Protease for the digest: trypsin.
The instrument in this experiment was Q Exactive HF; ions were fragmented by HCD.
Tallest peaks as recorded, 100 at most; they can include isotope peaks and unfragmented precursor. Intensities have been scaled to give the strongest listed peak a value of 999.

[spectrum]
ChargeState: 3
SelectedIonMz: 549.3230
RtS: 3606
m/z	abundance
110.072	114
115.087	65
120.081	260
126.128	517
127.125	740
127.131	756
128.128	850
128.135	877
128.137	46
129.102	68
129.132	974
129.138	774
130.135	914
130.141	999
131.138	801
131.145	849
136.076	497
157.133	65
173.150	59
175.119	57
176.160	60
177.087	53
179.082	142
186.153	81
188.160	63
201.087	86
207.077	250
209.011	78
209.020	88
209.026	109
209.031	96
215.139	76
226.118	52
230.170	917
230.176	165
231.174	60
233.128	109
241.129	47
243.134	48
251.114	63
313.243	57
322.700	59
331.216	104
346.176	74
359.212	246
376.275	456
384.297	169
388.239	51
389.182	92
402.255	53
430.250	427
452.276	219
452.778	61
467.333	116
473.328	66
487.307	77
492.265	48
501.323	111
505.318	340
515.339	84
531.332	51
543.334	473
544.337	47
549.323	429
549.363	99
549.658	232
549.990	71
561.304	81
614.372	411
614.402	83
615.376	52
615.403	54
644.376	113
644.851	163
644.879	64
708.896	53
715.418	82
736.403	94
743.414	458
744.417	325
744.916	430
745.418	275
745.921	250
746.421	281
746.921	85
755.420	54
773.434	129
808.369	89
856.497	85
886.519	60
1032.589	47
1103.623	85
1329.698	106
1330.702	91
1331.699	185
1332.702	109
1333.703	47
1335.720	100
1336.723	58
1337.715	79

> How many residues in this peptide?
A total of 10 residues.

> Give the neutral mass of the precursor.
Subtract 1.00728 from the m/z and multiply the result by 3: 1644.947 Da.

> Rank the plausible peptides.
[+229.1629]-EAIAELEREK[+229.1629]
Match confidence: 0.99

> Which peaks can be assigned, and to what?
y_1 = 376.275, y_2 = 505.318, y_3 2+ = 331.216, y_5 2+ = 452.276, y_6 = 1032.589, y_7 = 1103.623, y_9 2+ = 644.376, b_1 = 359.212, b_2 = 430.250, b_3 = 543.334, b_4 = 614.372, b_5 = 743.414, b_6 = 856.497, y_2-H2O = 487.307, y_3-NH3 2+ = 322.700, y_4-NH3 = 773.434, y_5-NH3 = 886.519, a_2 = 402.255, a_3 = 515.339, a_5 = 715.418, parent 3+ = 549.323, intact tag = 230.170, reporter ion = 126.128, reporter ion = 127.125, reporter ion = 127.131, reporter ion = 128.128, reporter ion = 128.135, reporter ion = 128.137, reporter ion = 129.132, reporter ion = 129.138, reporter ion = 130.135, reporter ion = 130.141, reporter ion = 131.138, reporter ion = 131.145, intact tag isotope = 231.174, y_5 2+ isotope = 452.778, b_3 isotope = 544.337, parent 3+ isotope = 549.658, parent 3+ 2nd isotope = 549.990, b_4 isotope = 615.376, y_9 2+ isotope = 644.879, b_5 isotope = 744.417, b_5 2nd isotope = 745.418

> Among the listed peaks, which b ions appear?
b1, b2, b3, b4, b5 and b6.